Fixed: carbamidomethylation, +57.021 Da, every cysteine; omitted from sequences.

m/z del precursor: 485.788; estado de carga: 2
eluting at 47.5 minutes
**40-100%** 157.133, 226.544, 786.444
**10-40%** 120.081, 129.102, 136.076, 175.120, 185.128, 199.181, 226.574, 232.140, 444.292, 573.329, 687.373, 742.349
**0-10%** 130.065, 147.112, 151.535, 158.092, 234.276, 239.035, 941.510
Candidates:
  AIVNELVGR, 0.99
Mods: none
Share of listed intensity explained: 50%
Backbone bonds with an ion: 6 of 8
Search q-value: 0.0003
Neutral mass: 969.561 Da
Annotated peaks:
m/z 175.120: y1
m/z 232.140: y2
m/z 444.292: y4
m/z 573.329: y5
m/z 687.373: y6
m/z 786.444: y7
m/z 185.128: b2
m/z 158.092: y1-NH3
m/z 157.133: a2

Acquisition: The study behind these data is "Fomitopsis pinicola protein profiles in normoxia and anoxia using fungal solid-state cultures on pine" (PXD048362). Organism: Fomitopsis pinicola. Proteins were proteolysed with trypsin. What were the spectra measured on? Orbitrap Exploris 480.